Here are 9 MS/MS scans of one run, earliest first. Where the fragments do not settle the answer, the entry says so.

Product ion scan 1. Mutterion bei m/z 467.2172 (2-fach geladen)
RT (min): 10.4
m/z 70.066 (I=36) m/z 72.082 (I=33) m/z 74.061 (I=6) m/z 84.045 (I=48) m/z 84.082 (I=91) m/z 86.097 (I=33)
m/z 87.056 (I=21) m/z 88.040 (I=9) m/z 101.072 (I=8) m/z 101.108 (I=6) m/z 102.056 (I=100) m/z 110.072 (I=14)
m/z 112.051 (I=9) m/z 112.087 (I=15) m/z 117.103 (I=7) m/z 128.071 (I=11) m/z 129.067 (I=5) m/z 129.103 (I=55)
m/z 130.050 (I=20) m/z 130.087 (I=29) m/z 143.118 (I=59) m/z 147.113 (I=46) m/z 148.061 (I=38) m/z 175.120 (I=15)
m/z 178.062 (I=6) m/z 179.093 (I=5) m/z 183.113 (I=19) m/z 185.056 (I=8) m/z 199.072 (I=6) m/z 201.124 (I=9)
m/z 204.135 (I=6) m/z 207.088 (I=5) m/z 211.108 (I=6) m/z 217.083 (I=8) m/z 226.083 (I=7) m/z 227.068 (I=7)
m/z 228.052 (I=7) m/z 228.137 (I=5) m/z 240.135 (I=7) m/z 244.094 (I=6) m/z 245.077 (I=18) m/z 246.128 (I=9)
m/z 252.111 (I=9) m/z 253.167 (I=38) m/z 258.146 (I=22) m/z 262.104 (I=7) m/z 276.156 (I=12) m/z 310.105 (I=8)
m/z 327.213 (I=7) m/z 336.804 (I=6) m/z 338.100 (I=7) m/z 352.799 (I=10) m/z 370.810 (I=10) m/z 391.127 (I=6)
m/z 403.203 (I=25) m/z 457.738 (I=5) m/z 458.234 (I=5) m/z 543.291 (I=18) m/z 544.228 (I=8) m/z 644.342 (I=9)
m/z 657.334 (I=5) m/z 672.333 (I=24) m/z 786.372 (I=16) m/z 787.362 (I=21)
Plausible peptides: unassigned
Observed mass: 932.420 Da

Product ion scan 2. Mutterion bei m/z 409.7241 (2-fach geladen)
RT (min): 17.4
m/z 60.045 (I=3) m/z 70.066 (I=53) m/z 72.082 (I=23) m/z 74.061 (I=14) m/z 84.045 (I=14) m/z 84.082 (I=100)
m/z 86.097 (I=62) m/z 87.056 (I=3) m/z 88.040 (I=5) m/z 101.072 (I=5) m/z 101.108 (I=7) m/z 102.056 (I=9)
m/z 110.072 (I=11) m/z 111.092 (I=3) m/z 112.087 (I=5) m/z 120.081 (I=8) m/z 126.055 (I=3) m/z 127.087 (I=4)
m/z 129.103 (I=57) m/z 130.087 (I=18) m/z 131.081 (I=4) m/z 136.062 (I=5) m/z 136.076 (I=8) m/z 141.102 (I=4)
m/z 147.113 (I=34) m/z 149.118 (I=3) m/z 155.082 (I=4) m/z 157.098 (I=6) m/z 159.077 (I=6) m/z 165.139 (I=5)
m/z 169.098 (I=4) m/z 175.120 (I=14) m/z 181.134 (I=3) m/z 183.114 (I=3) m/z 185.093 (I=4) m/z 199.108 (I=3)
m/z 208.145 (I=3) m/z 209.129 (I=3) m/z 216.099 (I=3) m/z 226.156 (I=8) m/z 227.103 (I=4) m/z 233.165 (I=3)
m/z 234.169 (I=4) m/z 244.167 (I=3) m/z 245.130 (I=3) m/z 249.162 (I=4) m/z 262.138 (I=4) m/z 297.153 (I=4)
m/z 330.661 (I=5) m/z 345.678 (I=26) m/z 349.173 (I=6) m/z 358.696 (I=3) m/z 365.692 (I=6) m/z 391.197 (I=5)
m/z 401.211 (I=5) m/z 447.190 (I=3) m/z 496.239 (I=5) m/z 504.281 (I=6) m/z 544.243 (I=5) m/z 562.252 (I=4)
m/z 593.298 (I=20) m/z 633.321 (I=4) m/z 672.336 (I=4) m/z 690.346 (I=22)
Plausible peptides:
1. KPPFSDK, 0.99
Source protein: Lymphocyte cytosolic protein 2 (LCP2, Q13094)
Observed mass: 817.434 Da
Stretches of unproven order: none
Interpreted peaks: immonium S = 60.045, immonium P = 70.066, immonium K-NH3 = 84.082, immonium D = 88.040, a1 = 101.108, immonium F = 120.081, y1-H2O = 129.103, y1-NH3 = 130.087, y1 = 147.113, b2-H2O = 208.145, b2-NH3 = 209.129, b2 = 226.156, y2 = 262.138, y5^2+ = 297.153, y6^2+ = 345.678, y3 = 349.173, parent-NH3^2+ = 401.211, int PFSD = 447.190, y4 = 496.239, int PPFSD = 544.243, y5 = 593.298, b6 = 672.336, y6 = 690.346

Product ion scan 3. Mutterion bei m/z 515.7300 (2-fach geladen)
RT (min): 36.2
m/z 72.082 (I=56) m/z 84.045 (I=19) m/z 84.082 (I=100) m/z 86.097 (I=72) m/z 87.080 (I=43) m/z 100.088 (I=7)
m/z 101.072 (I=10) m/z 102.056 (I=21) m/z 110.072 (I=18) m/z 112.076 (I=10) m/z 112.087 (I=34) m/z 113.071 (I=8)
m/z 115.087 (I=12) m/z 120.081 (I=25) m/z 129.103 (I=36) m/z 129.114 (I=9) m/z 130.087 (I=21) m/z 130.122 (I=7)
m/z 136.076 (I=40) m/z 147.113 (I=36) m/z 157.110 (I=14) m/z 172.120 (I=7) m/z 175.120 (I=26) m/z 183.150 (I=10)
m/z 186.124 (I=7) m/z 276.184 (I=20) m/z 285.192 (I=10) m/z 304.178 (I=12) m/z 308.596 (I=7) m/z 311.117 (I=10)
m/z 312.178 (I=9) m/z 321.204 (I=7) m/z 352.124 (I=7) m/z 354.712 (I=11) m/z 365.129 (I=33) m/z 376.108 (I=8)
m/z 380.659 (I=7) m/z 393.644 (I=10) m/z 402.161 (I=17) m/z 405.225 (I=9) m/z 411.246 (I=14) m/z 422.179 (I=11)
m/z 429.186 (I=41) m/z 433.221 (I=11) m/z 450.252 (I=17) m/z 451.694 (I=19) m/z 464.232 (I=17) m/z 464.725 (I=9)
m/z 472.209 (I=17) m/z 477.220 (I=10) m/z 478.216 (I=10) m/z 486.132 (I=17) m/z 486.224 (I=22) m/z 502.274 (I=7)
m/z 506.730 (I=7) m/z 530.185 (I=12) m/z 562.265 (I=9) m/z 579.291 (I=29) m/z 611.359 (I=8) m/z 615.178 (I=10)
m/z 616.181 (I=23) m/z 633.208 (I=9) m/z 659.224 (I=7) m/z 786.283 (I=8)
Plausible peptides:
1. RFEELGVK plus an iron(III) ion in place of three protons (+52.911 Da), site not determined, 0.45
2. anything else, 0.55
Observed mass: 1029.445 Da
Interpreted peaks: immonium V = 72.082, immonium E-H2O = 84.045, immonium K-NH3 = 84.082, immonium L/I = 86.097, immonium E = 102.056, immonium R-NH3 = 112.087, immonium F = 120.081, y1-H2O = 129.103, a1 = 129.114, y1-NH3 = 130.087, y1 = 147.113, a2 = 276.184, y3-H2O = 285.192, b2 = 304.178, b3 = 486.132, parent-H2O^2+ = 506.730, b4 = 615.178

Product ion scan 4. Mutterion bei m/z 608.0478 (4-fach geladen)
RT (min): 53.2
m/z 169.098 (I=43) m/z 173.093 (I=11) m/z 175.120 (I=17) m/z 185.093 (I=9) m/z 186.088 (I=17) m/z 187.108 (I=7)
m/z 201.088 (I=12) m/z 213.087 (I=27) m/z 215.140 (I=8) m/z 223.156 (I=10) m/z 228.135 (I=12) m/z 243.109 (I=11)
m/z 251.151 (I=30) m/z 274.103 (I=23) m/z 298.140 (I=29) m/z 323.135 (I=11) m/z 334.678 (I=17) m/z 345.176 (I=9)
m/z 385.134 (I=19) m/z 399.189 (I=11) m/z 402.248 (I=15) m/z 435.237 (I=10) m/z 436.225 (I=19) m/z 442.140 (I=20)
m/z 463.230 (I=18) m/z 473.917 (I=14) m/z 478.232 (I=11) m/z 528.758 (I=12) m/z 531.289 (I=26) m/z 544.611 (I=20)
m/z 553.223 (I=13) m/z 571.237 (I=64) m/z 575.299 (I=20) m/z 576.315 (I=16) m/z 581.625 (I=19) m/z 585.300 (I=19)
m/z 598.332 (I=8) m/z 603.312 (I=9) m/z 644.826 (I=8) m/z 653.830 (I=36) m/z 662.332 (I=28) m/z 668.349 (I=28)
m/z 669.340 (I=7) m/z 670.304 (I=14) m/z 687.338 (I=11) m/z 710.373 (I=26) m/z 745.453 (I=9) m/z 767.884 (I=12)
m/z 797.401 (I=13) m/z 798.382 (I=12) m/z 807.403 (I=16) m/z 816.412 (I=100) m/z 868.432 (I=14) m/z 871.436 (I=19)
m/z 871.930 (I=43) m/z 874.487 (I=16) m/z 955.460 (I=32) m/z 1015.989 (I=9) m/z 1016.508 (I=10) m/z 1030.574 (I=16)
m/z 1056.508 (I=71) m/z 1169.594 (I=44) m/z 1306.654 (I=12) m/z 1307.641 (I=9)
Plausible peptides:
1. PAETGDVQPDIHLTSAEHENLR, 0.99
Source protein: PH and SEC7 domain-containing protein 4 (PSD4, Q8NDX1)
Observed mass: 2428.162 Da
Stretches of unproven order: P1-A2, G5-D6, A16-E17, N20-L21
Interpreted peaks: b2 = 169.098, int AE-CO = 173.093, y1 = 175.120, int PD-CO = 185.093, int AE = 201.088, int PD = 213.087, int LT = 215.140, int IH-CO = 223.156, int VQ = 228.135, int IH = 251.151, int TGD = 274.103, b3 = 298.140, y5^2+ = 334.678, b4 = 399.189, y3 = 402.248, y11^3+ = 436.225, int PDIH = 463.230, y12^3+ = 473.917, y8^2+ = 478.232, y9^2+ = 528.758, y4 = 531.289, y14^3+ = 544.611, b6-H2O = 553.223, b6 = 571.237, int PDIHL = 576.315, y10^2+ = 585.300, y11-H2O^2+ = 644.826, y11^2+ = 653.830, y5 = 668.349, b7 = 670.304, b13^2+ = 687.338, y12^2+ = 710.373, y13^2+ = 767.884, y14-H2O^2+ = 807.403, y14^2+ = 816.412, y7 = 868.432, y15-H2O^2+ = 871.436, y15-NH3^2+ = 871.930, y8 = 955.460, y9 = 1056.508, y10 = 1169.594, y11 = 1306.654

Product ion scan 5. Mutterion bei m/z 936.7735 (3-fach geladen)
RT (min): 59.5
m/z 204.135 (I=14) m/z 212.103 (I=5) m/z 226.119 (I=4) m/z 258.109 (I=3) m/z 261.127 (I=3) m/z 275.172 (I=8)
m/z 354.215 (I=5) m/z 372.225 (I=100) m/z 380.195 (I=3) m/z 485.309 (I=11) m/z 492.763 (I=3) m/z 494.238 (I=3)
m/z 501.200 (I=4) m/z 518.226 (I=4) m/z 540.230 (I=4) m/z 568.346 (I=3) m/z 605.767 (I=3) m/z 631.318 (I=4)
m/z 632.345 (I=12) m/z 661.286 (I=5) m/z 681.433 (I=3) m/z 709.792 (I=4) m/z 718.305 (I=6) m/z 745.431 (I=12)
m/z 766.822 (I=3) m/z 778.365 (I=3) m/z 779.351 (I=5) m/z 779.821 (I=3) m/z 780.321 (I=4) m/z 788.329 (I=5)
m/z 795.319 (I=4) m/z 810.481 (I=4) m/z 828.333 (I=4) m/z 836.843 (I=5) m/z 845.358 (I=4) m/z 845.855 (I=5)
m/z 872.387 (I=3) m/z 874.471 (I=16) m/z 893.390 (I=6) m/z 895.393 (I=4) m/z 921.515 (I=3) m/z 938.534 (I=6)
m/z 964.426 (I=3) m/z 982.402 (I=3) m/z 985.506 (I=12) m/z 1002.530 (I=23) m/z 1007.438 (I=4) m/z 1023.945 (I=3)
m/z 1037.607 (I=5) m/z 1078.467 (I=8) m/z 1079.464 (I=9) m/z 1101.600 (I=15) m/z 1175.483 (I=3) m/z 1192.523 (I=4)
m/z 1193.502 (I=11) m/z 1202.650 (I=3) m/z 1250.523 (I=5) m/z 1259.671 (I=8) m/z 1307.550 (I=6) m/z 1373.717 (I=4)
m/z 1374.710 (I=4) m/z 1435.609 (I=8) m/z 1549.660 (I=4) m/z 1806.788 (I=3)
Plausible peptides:
1. GGPPGQFHDNAN(deam)GGQNGTVQEIM(ox)IPAGK, 0.95
Source protein: Far upstream element-binding protein 2 (KHSRP, Q92945)
Observed mass: 2807.299 Da
Stretches of unproven order: G1-P3, P4-Q6, F7-H8, G27-K28
Interpreted peaks: y2 = 204.135, b3 = 212.103, int PAG = 226.119, int QE = 258.109, int IM(ox) = 261.127, y3 = 275.172, y4-H2O = 354.215, y4 = 372.225, int PPGQ = 380.195, y5 = 485.309, y9-H2O^2+ = 492.763, b6 = 494.238, int QEIM(ox) = 518.226, y6-CH4SO = 568.346, y6 = 632.345, y7-CH4SO = 681.433, b15-NH3^2+ = 709.792, b15^2+ = 718.305, y7 = 745.431, b16-NH3^2+ = 766.822, b8 = 778.365, b17-NH3^2+ = 795.319, b18-H2O^2+ = 845.358, b18-NH3^2+ = 845.855, y8 = 874.471, b9 = 893.390, b19-NH3^2+ = 895.393, y9-CH4SO = 938.534, y9-NH3 = 985.506, y9 = 1002.530, b10 = 1007.438, b21-NH3^2+ = 1023.945, y10-CH4SO = 1037.607, b11 = 1078.467, b11 isotope = 1079.464, y10 = 1101.600, b12-H2O = 1175.483, b12 = 1193.502, y11 = 1202.650, b13 = 1250.523, y12 = 1259.671, b14 = 1307.550, y13 = 1373.717, y13 isotope = 1374.710, b15 = 1435.609, b16 = 1549.660, b19 = 1806.788

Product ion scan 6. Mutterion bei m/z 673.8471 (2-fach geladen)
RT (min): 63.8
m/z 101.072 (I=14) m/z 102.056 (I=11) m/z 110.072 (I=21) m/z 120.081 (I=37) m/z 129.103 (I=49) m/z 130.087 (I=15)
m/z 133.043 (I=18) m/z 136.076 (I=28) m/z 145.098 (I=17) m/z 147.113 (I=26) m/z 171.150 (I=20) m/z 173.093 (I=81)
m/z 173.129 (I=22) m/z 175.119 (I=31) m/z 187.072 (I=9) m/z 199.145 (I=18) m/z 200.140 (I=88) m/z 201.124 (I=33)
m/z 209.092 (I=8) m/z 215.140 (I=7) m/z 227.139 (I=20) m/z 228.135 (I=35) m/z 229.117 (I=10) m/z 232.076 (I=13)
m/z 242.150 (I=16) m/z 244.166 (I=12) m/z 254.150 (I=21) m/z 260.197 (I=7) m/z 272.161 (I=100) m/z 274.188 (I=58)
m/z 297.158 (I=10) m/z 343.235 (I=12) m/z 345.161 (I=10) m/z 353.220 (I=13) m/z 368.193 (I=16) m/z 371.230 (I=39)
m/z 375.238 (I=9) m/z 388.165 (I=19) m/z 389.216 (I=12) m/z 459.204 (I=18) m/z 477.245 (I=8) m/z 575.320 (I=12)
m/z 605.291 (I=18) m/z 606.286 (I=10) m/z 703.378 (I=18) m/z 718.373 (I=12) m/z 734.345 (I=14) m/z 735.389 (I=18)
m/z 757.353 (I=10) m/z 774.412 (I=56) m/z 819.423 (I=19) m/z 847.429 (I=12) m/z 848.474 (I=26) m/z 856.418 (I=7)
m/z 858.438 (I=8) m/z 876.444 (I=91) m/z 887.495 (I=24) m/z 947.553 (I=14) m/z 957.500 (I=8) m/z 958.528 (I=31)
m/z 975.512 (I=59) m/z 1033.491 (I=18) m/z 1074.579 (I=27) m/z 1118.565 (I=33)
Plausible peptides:
1. SLLGELQESQSR, 0.90
Source protein: NF-kappa-B essential modulator (IKBKG, Q9Y6K9)
Observed mass: 1345.680 Da
Stretches of unproven order: S1-L2, Q10-S11
Interpreted peaks: immonium Q = 101.072, immonium E = 102.056, a2 = 173.129, y1 = 175.119, b2 = 201.124, a4 = 343.235, b4-H2O = 353.220, b4 = 371.230, y4 = 477.245, y5 = 606.286, y6 = 734.345, y7 = 847.429, b9 = 957.500, y9 = 1033.491

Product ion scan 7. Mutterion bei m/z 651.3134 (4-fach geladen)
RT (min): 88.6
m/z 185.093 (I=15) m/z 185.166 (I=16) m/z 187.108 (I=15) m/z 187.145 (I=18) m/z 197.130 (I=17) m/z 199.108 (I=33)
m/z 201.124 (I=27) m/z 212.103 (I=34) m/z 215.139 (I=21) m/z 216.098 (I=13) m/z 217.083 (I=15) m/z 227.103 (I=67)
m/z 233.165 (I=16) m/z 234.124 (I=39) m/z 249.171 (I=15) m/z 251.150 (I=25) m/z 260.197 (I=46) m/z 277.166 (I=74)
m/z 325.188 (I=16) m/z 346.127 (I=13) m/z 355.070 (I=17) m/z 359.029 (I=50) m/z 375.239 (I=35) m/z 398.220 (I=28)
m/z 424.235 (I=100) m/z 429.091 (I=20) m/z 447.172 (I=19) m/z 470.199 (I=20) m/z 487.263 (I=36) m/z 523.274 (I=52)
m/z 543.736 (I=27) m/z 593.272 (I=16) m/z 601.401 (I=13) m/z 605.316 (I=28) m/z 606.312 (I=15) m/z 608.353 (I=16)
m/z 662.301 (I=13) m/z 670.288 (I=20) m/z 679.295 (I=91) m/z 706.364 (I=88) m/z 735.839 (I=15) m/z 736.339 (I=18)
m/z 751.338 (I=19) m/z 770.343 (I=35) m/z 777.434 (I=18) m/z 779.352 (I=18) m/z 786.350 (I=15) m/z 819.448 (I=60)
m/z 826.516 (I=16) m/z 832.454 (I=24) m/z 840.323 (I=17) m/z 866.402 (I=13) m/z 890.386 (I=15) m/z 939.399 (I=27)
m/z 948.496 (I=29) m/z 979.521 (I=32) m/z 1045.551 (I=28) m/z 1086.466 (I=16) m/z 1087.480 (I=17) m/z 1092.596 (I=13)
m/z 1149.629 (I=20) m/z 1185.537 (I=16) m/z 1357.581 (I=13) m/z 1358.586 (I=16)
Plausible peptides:
1. DTSN(deam)HFHVFVGDLSPEITTEDIK, 0.90
Source protein: Nucleolysin TIAR (TIAL1, Q01085)
Observed mass: 2601.224 Da
Stretches of unproven order: D1-T2, S3-H7, G11-D12, T19-D21, I22-K23
Interpreted peaks: b2 = 217.083, y2 = 260.197, int TED = 346.127, int TTED = 447.172, b8^2+ = 470.199, y9^2+ = 523.274, b9^2+ = 543.736, b10^2+ = 593.272, y5 = 605.316, b12-H2O^2+ = 670.288, b12^2+ = 679.295, y6 = 706.364, b13^2+ = 735.839, b13^2+ isotope = 736.339, b14-H2O^2+ = 770.343, b14^2+ = 779.352, y7 = 819.448, b7 = 840.323, b8 = 939.399, y8 = 948.496, y9 = 1045.551, b9 = 1086.466, b10 = 1185.537, b12 = 1357.581, b12 isotope = 1358.586

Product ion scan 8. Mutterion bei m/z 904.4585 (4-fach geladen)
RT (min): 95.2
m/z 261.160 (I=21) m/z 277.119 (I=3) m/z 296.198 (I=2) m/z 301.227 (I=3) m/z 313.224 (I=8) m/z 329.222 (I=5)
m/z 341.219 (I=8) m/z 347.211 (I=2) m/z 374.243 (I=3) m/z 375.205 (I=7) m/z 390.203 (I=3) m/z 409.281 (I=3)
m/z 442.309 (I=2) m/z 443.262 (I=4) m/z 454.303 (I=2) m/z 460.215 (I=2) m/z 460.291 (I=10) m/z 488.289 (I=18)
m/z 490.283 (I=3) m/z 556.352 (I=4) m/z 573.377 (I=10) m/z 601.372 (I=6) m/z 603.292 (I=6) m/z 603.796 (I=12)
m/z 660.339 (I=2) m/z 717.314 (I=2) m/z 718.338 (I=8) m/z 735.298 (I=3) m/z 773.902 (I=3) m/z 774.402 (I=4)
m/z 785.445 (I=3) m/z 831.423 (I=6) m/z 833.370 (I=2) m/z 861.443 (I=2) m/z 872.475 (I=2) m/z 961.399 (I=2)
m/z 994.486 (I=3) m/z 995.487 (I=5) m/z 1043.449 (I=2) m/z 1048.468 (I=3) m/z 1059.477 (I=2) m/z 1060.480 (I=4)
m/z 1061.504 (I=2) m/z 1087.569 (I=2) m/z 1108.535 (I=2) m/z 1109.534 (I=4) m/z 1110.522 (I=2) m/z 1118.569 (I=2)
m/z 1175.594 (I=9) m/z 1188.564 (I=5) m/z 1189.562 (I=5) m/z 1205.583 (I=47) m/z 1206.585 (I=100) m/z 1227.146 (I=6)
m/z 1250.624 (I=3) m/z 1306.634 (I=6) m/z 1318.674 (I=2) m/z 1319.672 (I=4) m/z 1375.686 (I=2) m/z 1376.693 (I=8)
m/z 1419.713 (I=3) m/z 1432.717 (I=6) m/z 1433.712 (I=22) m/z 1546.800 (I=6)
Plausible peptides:
1. NM(ox)DTSAVLAEIPAGPGREPVQTLYSQSPALELDK selected as M+1, 0.60
2. anything else, 0.40
Observed mass: 3613.805 Da (M+1 peak)
Interpreted peaks: b7 = 735.298, y7 = 785.445, y8 = 872.475, b10 = 1048.468, y10 = 1087.569, y23^2+ = 1227.146, y11 = 1250.624, b15-CH4SO = 1419.713

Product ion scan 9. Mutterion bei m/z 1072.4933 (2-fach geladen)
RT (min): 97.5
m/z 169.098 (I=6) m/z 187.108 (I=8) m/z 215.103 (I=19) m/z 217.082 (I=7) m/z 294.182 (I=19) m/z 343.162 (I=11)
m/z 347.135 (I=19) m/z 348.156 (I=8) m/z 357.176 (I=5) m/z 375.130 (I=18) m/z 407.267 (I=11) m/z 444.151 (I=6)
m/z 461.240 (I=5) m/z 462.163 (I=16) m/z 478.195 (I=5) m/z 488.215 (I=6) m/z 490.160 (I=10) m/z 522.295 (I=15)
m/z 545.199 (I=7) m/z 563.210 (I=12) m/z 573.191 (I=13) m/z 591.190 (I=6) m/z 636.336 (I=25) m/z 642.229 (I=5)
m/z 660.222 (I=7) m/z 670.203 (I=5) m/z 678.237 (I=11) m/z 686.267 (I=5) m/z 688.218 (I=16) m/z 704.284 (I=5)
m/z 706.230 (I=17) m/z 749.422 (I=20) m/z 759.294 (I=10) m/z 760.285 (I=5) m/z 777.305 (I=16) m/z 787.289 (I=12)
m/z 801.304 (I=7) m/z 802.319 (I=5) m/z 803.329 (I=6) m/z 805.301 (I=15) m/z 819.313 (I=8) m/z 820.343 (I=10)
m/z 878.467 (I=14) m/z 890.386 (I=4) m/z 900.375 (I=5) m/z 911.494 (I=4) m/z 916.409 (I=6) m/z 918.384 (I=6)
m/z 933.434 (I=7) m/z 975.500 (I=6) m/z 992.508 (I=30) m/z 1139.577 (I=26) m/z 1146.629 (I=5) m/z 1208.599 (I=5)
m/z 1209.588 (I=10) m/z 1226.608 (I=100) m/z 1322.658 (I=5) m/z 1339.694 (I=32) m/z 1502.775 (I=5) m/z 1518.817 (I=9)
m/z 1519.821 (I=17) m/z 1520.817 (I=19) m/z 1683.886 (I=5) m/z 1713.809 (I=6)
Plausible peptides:
1. VDTDGN(-nh3)GYISFNELNDLFK, 0.70
2. anything else, 0.30
Observed mass: 2142.972 Da
Interpreted peaks: a2 = 187.108, b2 = 215.103, int DT = 217.082, y2 = 294.182, int LND = 343.162, int NEL = 357.176, int GN(-nh3)GY = 375.130, y3 = 407.267, int SFNE = 478.195, y4 = 522.295, y5 = 636.336, y6 = 749.422, a8 = 777.305, b8-H2O = 787.289, b8 = 805.301, y7 = 878.467, a9 = 890.386, b9-H2O = 900.375, b9 = 918.384, y8 = 992.508, y9 = 1139.577, y10-H2O = 1208.599, y10-NH3 = 1209.588, y10 = 1226.608, y11-NH3 = 1322.658, y11 = 1339.694, y15 = 1713.809

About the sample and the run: Organism(s): Homo sapiens. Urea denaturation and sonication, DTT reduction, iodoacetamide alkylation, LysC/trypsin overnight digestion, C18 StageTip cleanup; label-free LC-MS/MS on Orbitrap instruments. Sample conditions: time: 7 h; method: label-free. Digestion protease: trypsin. The experiment used HCD for fragmentation.